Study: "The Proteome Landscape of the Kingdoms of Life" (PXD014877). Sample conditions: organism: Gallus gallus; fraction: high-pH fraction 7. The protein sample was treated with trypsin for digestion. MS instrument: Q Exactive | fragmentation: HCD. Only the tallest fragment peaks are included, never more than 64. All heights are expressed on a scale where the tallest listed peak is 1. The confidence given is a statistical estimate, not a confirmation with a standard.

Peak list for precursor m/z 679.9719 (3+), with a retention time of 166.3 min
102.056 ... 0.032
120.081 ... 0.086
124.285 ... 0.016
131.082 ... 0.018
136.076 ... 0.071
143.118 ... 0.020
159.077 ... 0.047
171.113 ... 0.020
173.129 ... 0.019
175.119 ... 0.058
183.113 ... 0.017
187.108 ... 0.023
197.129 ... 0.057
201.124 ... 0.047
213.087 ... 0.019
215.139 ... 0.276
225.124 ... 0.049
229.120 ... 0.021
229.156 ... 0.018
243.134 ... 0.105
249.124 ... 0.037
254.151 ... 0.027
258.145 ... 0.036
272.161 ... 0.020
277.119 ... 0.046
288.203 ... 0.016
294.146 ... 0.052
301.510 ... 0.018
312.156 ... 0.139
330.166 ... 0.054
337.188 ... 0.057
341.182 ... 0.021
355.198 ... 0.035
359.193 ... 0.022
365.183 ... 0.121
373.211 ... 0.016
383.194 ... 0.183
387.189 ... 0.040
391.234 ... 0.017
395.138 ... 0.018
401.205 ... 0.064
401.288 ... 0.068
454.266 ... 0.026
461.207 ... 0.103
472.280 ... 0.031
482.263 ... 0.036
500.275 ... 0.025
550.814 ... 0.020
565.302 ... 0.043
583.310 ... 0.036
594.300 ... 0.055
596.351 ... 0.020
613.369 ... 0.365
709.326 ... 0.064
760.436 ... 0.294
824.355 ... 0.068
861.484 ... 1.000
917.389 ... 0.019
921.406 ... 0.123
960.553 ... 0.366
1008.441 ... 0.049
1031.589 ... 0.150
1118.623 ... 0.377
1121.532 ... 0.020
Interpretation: FEVFC(cam)YALSPDDGTNFR [probable, 90%]
Mods: carbamidomethylation on C5 | Formula: C92H128N22O29S | Calculated mass: 2036.8938 Da | Precursor mass error: +0.0 ppm | Backbone bonds with an ion: 8 of 16 | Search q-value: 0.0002 | Order taken from the database: F1-E2, V3-A7, G13-F16
Ion assignments:
- y8, 921.406
- y8(2+), 461.207
- Imm-F, 120.081
- Imm-Y, 136.076
- y7, 824.355
- y6, 709.326
- y1, 175.119
- y5, 594.300
- y9, 1008.441
- b2, 277.119
- a2, 249.124
- Imm-E, 102.056
- y10, 1121.532
- b7, 917.389
Likely co-fragmented peptide: ELSAVTFPDIIR/2 at m/z 680.88, with b2 243.134, y2 288.203, b3 330.166, b4 401.205, y3 401.288, b5 500.275, y5 613.369, y6 760.436, y7 861.484, y8 960.553, y9 1031.589, y10 1118.623